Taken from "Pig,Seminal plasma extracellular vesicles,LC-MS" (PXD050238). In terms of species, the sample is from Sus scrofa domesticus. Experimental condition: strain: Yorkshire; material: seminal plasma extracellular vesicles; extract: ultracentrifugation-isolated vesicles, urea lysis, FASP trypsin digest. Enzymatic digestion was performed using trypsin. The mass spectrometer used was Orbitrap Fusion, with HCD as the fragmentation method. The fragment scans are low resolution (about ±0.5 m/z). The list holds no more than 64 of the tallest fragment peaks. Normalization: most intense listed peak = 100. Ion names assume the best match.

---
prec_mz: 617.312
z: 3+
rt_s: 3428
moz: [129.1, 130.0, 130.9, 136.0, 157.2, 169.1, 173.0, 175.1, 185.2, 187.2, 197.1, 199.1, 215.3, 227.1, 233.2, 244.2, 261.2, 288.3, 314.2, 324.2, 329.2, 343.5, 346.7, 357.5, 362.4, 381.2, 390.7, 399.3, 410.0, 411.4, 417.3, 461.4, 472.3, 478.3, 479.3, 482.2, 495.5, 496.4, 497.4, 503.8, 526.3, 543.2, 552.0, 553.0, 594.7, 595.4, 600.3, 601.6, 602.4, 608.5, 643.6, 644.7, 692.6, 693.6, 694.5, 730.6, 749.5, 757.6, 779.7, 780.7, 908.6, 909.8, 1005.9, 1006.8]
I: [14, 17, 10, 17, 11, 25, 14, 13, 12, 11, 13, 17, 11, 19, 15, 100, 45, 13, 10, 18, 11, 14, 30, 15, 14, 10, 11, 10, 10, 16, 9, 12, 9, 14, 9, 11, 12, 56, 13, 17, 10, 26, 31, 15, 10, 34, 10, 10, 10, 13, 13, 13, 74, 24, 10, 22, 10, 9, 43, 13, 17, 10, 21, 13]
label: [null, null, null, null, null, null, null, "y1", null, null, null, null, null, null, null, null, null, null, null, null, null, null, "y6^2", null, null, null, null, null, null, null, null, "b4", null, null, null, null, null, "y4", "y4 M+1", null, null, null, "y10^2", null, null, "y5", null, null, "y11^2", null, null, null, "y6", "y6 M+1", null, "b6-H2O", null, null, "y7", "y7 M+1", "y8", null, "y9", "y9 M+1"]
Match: VTIM(ox)WTPPESPVTGYR 99%
Modifications: oxidation on M4 | Elemental formula: C84H128N20O25S | Matched intensity: 36% | Bond coverage: 10 of 15 | Order not shown by the fragments: V1-M4, T13-Y15